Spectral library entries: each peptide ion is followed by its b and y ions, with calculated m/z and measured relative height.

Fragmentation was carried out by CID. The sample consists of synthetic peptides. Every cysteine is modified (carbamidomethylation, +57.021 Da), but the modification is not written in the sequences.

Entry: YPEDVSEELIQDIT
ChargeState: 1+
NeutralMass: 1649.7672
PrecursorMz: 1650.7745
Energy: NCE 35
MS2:
476.235 <1%> [y4]
505.193 <5%> [b4]
589.319 <1%> [y5]
604.261 <20%> [b5]
691.293 <3%> [b6]
702.403 <2%> [y6]
820.336 <18%> [b7]
831.446 <9%> [y7]
949.379 <42%> [b8]
960.488 <16%> [y8]
1047.520 <10%> [y9]
1062.463 <63%> [b9]
1146.589 <5%> [y10]
1175.547 <100%> [b10]
1261.616 <1%> [y11]
1303.605 <37%> [b11]
1390.658 <2%> [y12]
1418.632 <92%> [b12]
1487.711 <15%> [y13]
1531.716 <51%> [b13]

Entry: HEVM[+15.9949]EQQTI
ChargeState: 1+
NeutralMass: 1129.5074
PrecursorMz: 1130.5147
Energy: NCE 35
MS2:
361.208 <1%> [y3]
366.177 <4%> [b3]
489.267 <3%> [y4]
513.213 <16%> [b4]
618.309 <1%> [y5]
642.255 <33%> [b5]
765.345 <10%> [y6]
770.314 <49%> [b6]
864.413 <16%> [y7]
898.372 <100%> [b7]
993.456 <17%> [y8]
999.420 <67%> [b8]

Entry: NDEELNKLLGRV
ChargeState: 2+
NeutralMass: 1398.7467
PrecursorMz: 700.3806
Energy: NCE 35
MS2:
230.077 <6%> [b2]
274.187 <3%> [y2]
331.209 <31%> [y3]
343.240 <1%> [y6++]
359.120 <16%> [b3]
400.261 <1%> [y7++]
422.196 <1%> [b7++]
444.293 <49%> [y4]
456.803 <6%> [y8++]
478.738 <1%> [b8++]
488.162 <16%> [b4]
521.324 <18%> [y9++]
535.280 <1%> [b9++]
557.377 <58%> [y5]
585.846 <100%> [y10++]
601.246 <8%> [b5]
641.841 <68%> [b11++]
643.359 <22%> [y11++]
685.472 <21%> [y6]
715.289 <4%> [b6]
799.515 <43%> [y7]
843.384 <4%> [b7]
912.599 <34%> [y8]
956.468 <16%> [b8]
1041.641 <17%> [y9]
1069.552 <16%> [b9]
1126.574 <1%> [b10]
1170.684 <5%> [y10]
1282.675 <1%> [b11]
1285.711 <1%> [y11]

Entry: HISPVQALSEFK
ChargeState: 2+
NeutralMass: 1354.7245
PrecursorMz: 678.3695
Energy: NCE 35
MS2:
251.150 <28%> [b2]
294.181 <5%> [y2]
338.182 <5%> [b3]
367.203 <2%> [b7++]
423.224 <2%> [y3]
435.235 <1%> [b4]
461.256 <1%> [y8++]
467.261 <1%> [b9++]
509.782 <3%> [y9++]
510.256 <6%> [y4]
534.303 <2%> [b5]
553.298 <1%> [y10++]
605.317 <1%> [b11++]
609.840 <2%> [y11++]
623.340 <2%> [y5]
662.362 <5%> [b6]
694.377 <3%> [y6]
733.399 <3%> [b7]
822.436 <5%> [y7]
846.483 <3%> [b8]
921.504 <1%> [y8]
933.515 <1%> [b9]
1018.557 <26%> [y9]
1062.558 <8%> [b10]
1105.589 <100%> [y10]
1209.626 <3%> [b11]
1218.673 <8%> [y11]

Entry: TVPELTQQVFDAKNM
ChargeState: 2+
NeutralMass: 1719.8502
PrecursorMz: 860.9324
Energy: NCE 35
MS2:
264.101 <1%> [y2]
298.176 <1%> [b3]
392.196 <4%> [y3]
427.219 <1%> [b4]
463.233 <3%> [y4]
540.303 <1%> [b5]
578.260 <4%> [y5]
591.285 <1%> [y10++]
641.350 <1%> [b6]
712.348 <6%> [y12++]
725.329 <6%> [y6]
729.385 <2%> [b13++]
760.874 <100%> [y13++]
769.409 <3%> [b7]
786.407 <9%> [b14++]
810.409 <1%> [y14++]
824.397 <3%> [y7]
897.468 <1%> [b8]
952.456 <1%> [y8]
996.536 <4%> [b9]
1080.514 <1%> [y9]
1143.604 <3%> [b10]
1181.562 <2%> [y10]
1258.631 <3%> [b11]
1294.646 <2%> [y11]
1329.668 <4%> [b12]
1423.689 <1%> [y12]
1457.763 <3%> [b13]
1520.741 <2%> [y13]

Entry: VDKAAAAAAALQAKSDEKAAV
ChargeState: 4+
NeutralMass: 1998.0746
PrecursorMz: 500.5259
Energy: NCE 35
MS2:
172.102 <1%> [b3++]
189.123 <1%> [y2]
215.103 <3%> [b2]
243.140 <1%> [b5++]
259.153 <1%> [y5++]
260.160 <1%> [y3]
278.658 <1%> [b6++]
283.156 <1%> [y8+++]
314.177 <7%> [b7++]
343.198 <2%> [b3]
349.521 <23%> [y10+++]
349.695 <23%> [b8++]
360.182 <2%> [y7++]
385.214 <32%> [b9++]
387.215 <8%> [y11+++]
388.255 <1%> [y4]
410.894 <12%> [y12+++]
414.235 <2%> [b4]
420.732 <21%> [b10++]
424.230 <2%> [y8++]
427.582 <15%> [b14+++]
434.574 <27%> [y13+++]
456.593 <2%> [b15+++]
458.253 <29%> [y14+++]
459.748 <13%> [y9++]
477.274 <7%> [b11++]
481.932 <13%> [y15+++]
485.272 <4%> [b5]
505.611 <1%> [y16+++]
517.298 <3%> [y5]
523.777 <21%> [y10++]
529.290 <1%> [y17+++]
541.304 <4%> [b12++]
556.309 <11%> [b6]
576.822 <2%> [b13++]
580.320 <47%> [y11++]
580.648 <47%> [b18+++]
595.667 <8%> [y19+++]
604.327 <1%> [b19+++]
615.838 <100%> [y12++]
627.346 <23%> [b7]
628.006 <16%> [b20+++]
632.325 <1%> [y6]
634.009 <14%> [y20+++]
640.870 <3%> [b14++]
651.357 <90%> [y13++]
684.386 <1%> [b15++]
686.875 <37%> [y14++]
698.383 <19%> [b8]
719.357 <6%> [y7]
722.394 <6%> [y15++]
757.912 <1%> [y16++]
769.420 <8%> [b9]
806.420 <1%> [b17++]
828.949 <1%> [y18++]
840.457 <5%> [b10]
847.452 <1%> [y8]
870.468 <1%> [b18++]
918.489 <1%> [y9]
953.541 <1%> [b11]
1152.637 <1%> [b13]

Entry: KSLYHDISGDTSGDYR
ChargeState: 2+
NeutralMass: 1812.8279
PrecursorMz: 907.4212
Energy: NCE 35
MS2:
329.218 <2%> [b3]
338.182 <89%> [y2]
435.683 <1%> [y8++]
453.209 <1%> [y3]
479.199 <1%> [y9++]
492.282 <7%> [b4]
501.256 <4%> [b9++]
510.231 <3%> [y4]
593.255 <1%> [y11++]
597.263 <6%> [y5]
629.341 <21%> [b5]
652.810 <3%> [b12++]
661.784 <16%> [y12++]
681.320 <1%> [b13++]
698.310 <65%> [y6]
743.316 <12%> [y13++]
744.367 <38%> [b6]
799.858 <17%> [y14++]
813.337 <8%> [y7]
820.365 <3%> [b15++]
843.374 <100%> [y15++]
857.452 <33%> [b7]
870.359 <24%> [y8]

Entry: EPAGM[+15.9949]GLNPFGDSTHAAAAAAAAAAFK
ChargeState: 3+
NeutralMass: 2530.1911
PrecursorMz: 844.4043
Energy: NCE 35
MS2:
254.150 <1%> [y5++]
294.181 <1%> [y2]
298.140 <1%> [b3]
325.187 <1%> [y7++]
355.161 <1%> [b4]
365.218 <1%> [y3]
396.224 <1%> [y9++]
436.255 <2%> [y4]
467.261 <1%> [y11++]
502.197 <1%> [b5]
507.293 <3%> [y5]
559.218 <1%> [b6]
571.309 <3%> [y13++]
578.330 <3%> [y6]
621.833 <1%> [y14++]
649.367 <6%> [y7]
665.349 <7%> [y15++]
672.302 <1%> [b7]
720.404 <9%> [y8]
722.863 <5%> [y16++]
751.373 <20%> [y17++]
764.330 <2%> [b15++]
786.345 <2%> [b8]
791.441 <12%> [y9]
799.849 <2%> [b16++]
824.908 <6%> [y18++]
835.367 <2%> [b17++]
862.478 <12%> [y10]
870.886 <1%> [b18++]
873.434 <100%> [y19++]
883.398 <1%> [b9]
906.404 <2%> [b19++]
930.455 <74%> [y20++]
933.515 <9%> [y11]
941.923 <2%> [b20++]
977.442 <2%> [b21++]
986.997 <13%> [y21++]
1004.552 <7%> [y12]
1015.508 <84%> [y22++]
1030.466 <1%> [b10]
1048.479 <2%> [b23++]
1083.997 <1%> [b24++]
1089.026 <3%> [y23++]
1117.537 <4%> [y24++]
1119.516 <1%> [b25++]
1141.611 <2%> [y13]
1153.055 <5%> [y25++]
1193.050 <1%> [b26++]
1201.582 <1%> [y26++]
1202.515 <1%> [b12]
1242.659 <1%> [y14]
1289.547 <1%> [b13]
1329.691 <1%> [y15]
1390.594 <1%> [b14]
1444.718 <1%> [y16]
1501.739 <1%> [y17]
1648.808 <1%> [y18]
1669.728 <1%> [b17]
1745.861 <1%> [y19]

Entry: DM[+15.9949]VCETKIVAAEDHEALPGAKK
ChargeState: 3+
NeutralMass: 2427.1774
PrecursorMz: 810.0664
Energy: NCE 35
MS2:
263.070 <5%> [b2]
275.208 <2%> [y2]
307.205 <1%> [y6++]
346.245 <1%> [y3]
362.138 <3%> [b3]
403.266 <2%> [y4]
407.245 <1%> [y8++]
475.775 <10%> [y9++]
497.223 <1%> [b8++]
500.319 <26%> [y5]
522.169 <2%> [b4]
533.288 <6%> [y10++]
582.275 <3%> [b10++]
597.809 <2%> [y11++]
613.403 <6%> [y6]
617.794 <2%> [b11++]
633.328 <4%> [y12++]
651.211 <3%> [b5]
668.846 <7%> [y13++]
682.315 <3%> [b12++]
684.440 <22%> [y7]
718.381 <9%> [y14++]
739.829 <7%> [b13++]
752.259 <6%> [b6]
774.923 <10%> [y15++]
813.483 <3%> [y8]
838.970 <5%> [y16++]
872.879 <8%> [b15++]
880.354 <5%> [b7]
889.494 <16%> [y17++]
908.398 <20%> [b16++]
950.542 <8%> [y9]
954.015 <7%> [y18++]
964.940 <100%> [b17++]
993.438 <6%> [b8]
1013.466 <4%> [b18++]
1034.031 <35%> [y19++]
1041.977 <7%> [b19++]
1065.569 <7%> [y10]
1077.496 <20%> [b20++]
1092.506 <5%> [b9]
1163.543 <2%> [b10]
1194.611 <3%> [y11]
1234.581 <1%> [b11]
1265.648 <3%> [y12]
1336.686 <3%> [y13]
1363.623 <2%> [b12]
1435.754 <1%> [y14]
1478.650 <4%> [b13]
1548.838 <1%> [y15]
1615.709 <1%> [b14]
1815.789 <1%> [b16]
1928.873 <1%> [b17]

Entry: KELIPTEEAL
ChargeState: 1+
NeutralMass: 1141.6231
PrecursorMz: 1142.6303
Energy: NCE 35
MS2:
371.229 <1%> [b3]
461.224 <1%> [y4]
484.313 <11%> [b4]
562.272 <1%> [y5]
581.366 <1%> [b5]
659.325 <100%> [y6]
682.413 <4%> [b6]
772.409 <12%> [y7]
811.456 <18%> [b7]
885.493 <2%> [y8]
940.499 <32%> [b8]
1011.536 <48%> [b9]
1014.535 <2%> [y9]

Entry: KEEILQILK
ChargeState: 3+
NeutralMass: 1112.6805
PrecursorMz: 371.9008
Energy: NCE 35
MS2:
147.113 <16%> [y1]
187.144 <3%> [y3++]
194.097 <1%> [b3++]
250.639 <1%> [b4++]
251.173 <9%> [y4++]
258.145 <4%> [b2]
260.197 <12%> [y2]
307.181 <46%> [b5++]
307.715 <46%> [y5++]
371.211 <1%> [b6++]
373.281 <1%> [y3]
387.187 <7%> [b3]
427.753 <7%> [b7++]
484.295 <22%> [b8++]
493.300 <4%> [y8++]
500.271 <65%> [b4]
501.340 <100%> [y4]
613.356 <17%> [b5]
614.424 <12%> [y5]
727.508 <1%> [y6]
741.414 <4%> [b6]
854.498 <2%> [b7]
856.550 <1%> [y7]